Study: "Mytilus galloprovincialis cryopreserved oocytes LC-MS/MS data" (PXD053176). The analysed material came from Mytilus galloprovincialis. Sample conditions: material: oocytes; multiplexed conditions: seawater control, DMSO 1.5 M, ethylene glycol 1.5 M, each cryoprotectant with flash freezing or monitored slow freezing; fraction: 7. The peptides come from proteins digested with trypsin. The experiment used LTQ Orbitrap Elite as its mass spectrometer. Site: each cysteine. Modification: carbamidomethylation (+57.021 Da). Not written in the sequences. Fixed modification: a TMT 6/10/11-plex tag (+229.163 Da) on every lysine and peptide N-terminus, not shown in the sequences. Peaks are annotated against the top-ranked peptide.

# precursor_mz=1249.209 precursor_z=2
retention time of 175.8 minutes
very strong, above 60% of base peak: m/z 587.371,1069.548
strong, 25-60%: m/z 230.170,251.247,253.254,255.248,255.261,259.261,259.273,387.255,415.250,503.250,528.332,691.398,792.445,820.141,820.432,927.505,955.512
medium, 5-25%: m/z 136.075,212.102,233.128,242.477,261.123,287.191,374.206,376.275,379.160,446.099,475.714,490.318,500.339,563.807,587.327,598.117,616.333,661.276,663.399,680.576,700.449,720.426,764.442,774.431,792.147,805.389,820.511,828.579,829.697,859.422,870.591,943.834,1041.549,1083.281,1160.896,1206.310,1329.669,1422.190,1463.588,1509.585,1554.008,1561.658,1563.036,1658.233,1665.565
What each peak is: y1 (376.275) | y2 (490.318) | y3 (587.371) | y4 (700.449) | b1 (287.191) | b2 (415.250) | b3 (528.332) | b4 (691.398) | b5 (792.445) | b6 (955.512) | b7 (1069.548) | b9 (1329.669) | b5-H2O (774.431) | a2 (387.255) | a3 (500.339) | a4 (663.399) | a7 (1041.549) | NP internal (212.102) | PY-CO internal (233.128) | PY internal (261.123) | PYI internal (374.206) | TYN internal (379.160) | PYIE internal (503.250) | PYIEI internal (616.333) | immonium Y (136.075) | intact tag (230.170)
Plausible peptides:
#1 GQLYTYNPYIEIIIPNK 0.99
Mods: only the fixed ones
Molecular formula: C113[13C]8H187N23[15N]2O31
Monoisotopic mass: 2496.4034 Da
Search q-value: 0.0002
Source protein: Vitellogenin domain-containing protein (MGAL_10B076141, A0A8B6HLJ4)
Residues: 1077-1093
Organism: Mytilus galloprovincialis
Order not fixed by the main ion series: P8-Y9, I10-I13